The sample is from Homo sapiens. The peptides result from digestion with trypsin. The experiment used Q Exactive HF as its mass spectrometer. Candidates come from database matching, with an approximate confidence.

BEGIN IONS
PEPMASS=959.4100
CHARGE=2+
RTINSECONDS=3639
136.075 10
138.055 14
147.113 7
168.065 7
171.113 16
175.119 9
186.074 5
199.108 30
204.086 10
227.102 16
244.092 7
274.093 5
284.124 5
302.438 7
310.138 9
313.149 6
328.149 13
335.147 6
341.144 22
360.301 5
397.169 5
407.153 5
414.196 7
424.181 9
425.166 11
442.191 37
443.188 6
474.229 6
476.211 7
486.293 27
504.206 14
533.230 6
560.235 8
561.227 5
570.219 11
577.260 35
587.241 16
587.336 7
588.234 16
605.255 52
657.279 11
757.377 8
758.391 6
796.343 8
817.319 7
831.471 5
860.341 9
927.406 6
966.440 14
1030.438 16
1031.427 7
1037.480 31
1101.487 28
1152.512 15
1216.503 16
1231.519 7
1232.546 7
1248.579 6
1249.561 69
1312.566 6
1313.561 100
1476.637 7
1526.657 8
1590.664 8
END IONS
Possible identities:
* TPENYPN[Deamidated]AGLTM[Oxidation]NYC[Carbamidomethyl]R (prob. 99%)
Molecular formula: C80H120N22O29S2
Matched intensity: 77%
Backbone bonds with an ion: 10 of 15
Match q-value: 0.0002
From protein: Plasminogen (PLG, P00747)
Position in protein: 412-427
Species: Homo sapiens
Neutral mass: 1916.805 Da
Matched peaks: [(1313.561, "y11"), (1249.561, "y11-CH4SO"), (605.255, "b5"), (442.191, "b4"), (577.260, "a5"), (1037.480, "y9-CH4SO"), (199.108, "b2"), (1101.487, "y9"), (341.144, "internal PEN"), (1030.438, "y8"), (1216.503, "y10"), (171.113, "a2"), (227.102, "internal PE"), (588.234, "b5-NH3"), (587.241, "b5-H2O"), (1152.512, "y10-CH4SO"), (966.440, "y8-CH4SO"), (504.206, "internal PENY"), (328.149, "b3"), (657.279, "y11^2"), (425.166, "b4-NH3"), (136.075, "immonium Y"), (175.119, "y1"), (310.138, "b3-H2O"), (424.181, "b4-H2O"), (860.341, "y6"), (796.343, "y6-CH4SO"), (1526.657, "y13-CH4SO"), (1590.664, "y13"), (414.196, "a4"), (1476.637, "y12"), (244.092, "internal EN"), (927.406, "precursor-CH4SO^2"), (335.147, "y2"), (284.124, "internal PN[Deamidated]A"), (407.153, "internal ENY")]